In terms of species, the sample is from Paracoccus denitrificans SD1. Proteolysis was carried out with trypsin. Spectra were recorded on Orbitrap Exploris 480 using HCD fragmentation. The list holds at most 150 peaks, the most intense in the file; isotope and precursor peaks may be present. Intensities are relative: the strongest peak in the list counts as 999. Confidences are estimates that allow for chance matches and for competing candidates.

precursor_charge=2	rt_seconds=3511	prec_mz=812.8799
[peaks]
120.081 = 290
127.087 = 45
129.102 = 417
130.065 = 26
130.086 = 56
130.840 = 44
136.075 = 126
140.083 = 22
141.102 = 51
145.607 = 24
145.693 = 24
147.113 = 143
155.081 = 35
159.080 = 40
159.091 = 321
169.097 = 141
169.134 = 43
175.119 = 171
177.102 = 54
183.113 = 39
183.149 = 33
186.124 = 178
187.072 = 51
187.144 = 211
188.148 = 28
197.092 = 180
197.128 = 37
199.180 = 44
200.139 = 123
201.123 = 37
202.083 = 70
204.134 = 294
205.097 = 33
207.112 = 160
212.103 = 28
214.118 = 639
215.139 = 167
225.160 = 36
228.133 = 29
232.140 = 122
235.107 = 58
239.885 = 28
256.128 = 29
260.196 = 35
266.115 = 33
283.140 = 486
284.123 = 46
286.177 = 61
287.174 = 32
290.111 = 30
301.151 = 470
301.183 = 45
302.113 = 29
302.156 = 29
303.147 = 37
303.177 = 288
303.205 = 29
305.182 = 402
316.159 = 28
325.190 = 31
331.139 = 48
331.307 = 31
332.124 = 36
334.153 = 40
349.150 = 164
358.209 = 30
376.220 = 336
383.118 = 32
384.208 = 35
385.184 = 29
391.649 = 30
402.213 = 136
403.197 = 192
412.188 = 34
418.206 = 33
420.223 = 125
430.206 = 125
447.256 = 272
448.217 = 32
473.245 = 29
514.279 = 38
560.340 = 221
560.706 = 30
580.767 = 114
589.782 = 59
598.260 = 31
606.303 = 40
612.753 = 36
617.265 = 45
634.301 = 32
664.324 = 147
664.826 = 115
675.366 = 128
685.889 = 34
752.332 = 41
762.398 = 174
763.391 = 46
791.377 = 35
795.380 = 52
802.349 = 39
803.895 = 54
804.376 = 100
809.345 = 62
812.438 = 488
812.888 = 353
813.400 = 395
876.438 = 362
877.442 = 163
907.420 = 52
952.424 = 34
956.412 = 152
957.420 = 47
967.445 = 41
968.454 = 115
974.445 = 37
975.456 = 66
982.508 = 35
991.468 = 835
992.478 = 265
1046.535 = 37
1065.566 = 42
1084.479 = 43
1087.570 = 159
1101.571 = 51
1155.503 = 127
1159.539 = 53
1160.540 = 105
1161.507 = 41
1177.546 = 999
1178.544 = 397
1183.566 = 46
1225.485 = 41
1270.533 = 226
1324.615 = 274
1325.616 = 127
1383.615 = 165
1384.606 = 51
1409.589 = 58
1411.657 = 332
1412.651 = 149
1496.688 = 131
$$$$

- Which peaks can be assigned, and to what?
  120.08 F immonium | 129.10 y1-H2O | 130.09 y1-NH3 | 147.11 y1 | 159.09 W immonium | 186.12 a2 | 197.09 b2-NH3 | 202.08 int. NS | 204.13 y2 | 207.11 int. SF-CO | 214.12 b2 | 235.11 int. SF | 283.14 b3-H2O | 284.12 b3-NH3 | 287.17 y3-H2O | 301.15 b3 | 302.11 int. WD | 302.16 b3 M+1 | 305.18 y3 | 331.14 int. NSF-H2O | 334.15 int. FW | 349.15 int. NSF | 358.21 y4-H2O | 376.22 y4 | 420.22 a4 | 430.21 b4-H2O | 447.26 y5 | 448.22 b4 | 560.34 y6 | 580.77 y11-NH3^2 | 606.30 a5 | 634.30 b5 | 675.37 y7 | 762.40 y8 | 804.38 p-NH3^2 | 812.89 p^2 | 876.44 y9 | 877.44 y9 M+1 | 974.45 y10-NH3 | 991.47 y10 | 992.48 y10 M+1 | 1159.54 y11-H2O | 1177.55 y11 | 1178.54 y11 M+1 | 1324.62 y12 | 1325.62 y12 M+1 | 1411.66 y13 | 1412.65 y13 M+1

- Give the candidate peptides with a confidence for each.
  VNSFWDNSDLAATGK, near certain

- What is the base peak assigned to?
  The peak at m/z 1177.546 is assigned to y11, which represents the last 11 residues (WDNSDLAATGK), charge 1+.

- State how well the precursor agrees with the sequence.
  theoretical_mz=812.8837; error=-4.7 ppm.

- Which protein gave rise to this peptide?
  Extracellular solute-binding protein, family 5 (Pden_1807, A1B310), residues 410 to 424.

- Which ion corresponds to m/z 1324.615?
  The ion at m/z 1324.615 is y12, corresponding to the last 12 residues (FWDNSDLAATGK), charge 1+.